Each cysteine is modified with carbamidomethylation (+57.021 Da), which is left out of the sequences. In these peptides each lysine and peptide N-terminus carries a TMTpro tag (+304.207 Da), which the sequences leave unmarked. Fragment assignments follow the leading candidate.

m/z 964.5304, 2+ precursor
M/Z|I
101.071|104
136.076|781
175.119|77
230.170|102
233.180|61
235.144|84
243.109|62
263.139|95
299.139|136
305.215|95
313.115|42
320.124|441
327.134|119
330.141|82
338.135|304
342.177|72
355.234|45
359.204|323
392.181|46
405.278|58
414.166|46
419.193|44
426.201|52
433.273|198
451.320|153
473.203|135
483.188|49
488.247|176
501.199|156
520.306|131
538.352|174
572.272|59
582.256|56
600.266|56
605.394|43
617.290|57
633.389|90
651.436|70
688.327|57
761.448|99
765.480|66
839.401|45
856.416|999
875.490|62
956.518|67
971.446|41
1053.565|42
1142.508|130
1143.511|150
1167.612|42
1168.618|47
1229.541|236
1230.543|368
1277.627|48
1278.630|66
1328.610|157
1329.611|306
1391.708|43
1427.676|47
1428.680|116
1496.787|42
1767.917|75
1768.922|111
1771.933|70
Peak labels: 451.320 [y1+], 538.352 [y2+], 651.436 [y3+], 765.480 [y4+], 1053.565 [y6+], 1167.612 [y7+], 433.273 [b1+], 520.306 [b2+], 633.389 [b3+], 761.448 [b4+], 875.490 [b5+], 1277.627 [b8+], 405.278 [a1+], 605.394 [a3+], 101.071 [imm Q], 305.215 [cleaved tag], 1168.618 [y7+ iso1], 1278.630 [b8+ iso1]
Peptide: QSLQNCQNLSK (confidence 0.99)
Modifications: only the fixed ones
Molecular formula: C68[13C]14H140N20[15N]4O26S
Calculated mass: 1927.0442 Da
Error: +1.0 ppm
Backbone bonds with an ion: 9 of 10
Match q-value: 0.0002
Protein: Girdin (CCDC88A, Q3V6T2)
Position in protein: 519-529
Species: Homo sapiens

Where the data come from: Sample details: organism: Homo sapiens; influenza A virus; strain: A549; material: cells; fraction: F13. Protein cleavage by trypsin. The data were collected using HCD fragmentation.